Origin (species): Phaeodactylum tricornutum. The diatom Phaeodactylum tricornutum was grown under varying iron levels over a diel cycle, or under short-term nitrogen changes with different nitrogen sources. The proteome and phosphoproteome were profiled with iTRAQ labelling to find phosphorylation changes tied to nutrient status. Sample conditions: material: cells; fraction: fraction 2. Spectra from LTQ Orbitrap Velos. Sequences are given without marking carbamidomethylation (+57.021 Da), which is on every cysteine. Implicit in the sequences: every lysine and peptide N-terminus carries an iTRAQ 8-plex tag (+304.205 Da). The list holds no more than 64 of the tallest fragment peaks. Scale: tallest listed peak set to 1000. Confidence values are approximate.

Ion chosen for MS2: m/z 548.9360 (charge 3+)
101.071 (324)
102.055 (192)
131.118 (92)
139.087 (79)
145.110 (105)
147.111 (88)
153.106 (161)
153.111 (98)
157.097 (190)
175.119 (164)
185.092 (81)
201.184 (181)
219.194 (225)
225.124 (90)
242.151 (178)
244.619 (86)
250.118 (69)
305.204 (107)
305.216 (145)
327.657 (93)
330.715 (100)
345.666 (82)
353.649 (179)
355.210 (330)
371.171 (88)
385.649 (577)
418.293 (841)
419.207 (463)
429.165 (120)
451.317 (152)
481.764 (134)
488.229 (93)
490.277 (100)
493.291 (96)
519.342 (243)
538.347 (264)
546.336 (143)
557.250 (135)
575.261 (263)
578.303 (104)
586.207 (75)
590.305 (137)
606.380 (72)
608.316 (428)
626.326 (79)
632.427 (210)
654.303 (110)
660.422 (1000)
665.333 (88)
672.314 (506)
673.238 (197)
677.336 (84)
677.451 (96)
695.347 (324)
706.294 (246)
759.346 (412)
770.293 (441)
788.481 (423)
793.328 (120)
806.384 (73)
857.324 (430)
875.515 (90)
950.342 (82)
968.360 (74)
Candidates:
1. LELQSPSS[Phospho]PM[Oxidation]R (confidence 90%)
2. LELQSPSS[Phospho]P[Oxidation]MR (confidence 5%)
Positional isomers that this scan does not fully resolve.
Molecular formula: C59[13C]7H114N18[15N]O25PS | Explained intensity: 67% | Precursor neutral mass: 1643.786 Da | Order not shown by the fragments: E2-L3, P9-M10
Peak assignments, assuming the first:
660.42	b3+
418.29	b1+
385.65	y6++
672.31	y6-H3PO4+
419.21	y3+
770.29	y6+
857.32	y7+
788.48	b4+
759.35	y7-H3PO4+
355.21	y3-CH4SO+
101.07	Q immonium
575.26	y5-H3PO4+
706.29	y6-CH4SO+
519.34	a2+
632.43	a3+
673.24	y5+
102.06	E immonium
157.10	SP-CO internal
353.65	y6-CH4SO++
242.15	LQ internal
175.12	y1+
305.22	intact tag
429.17	y7++
793.33	y7-CH4SO+
488.23	y4-H3PO4+
875.52	b5+
244.62	y4-H3PO4++
185.09	SP internal
586.21	y4+
968.36	y8-NH3+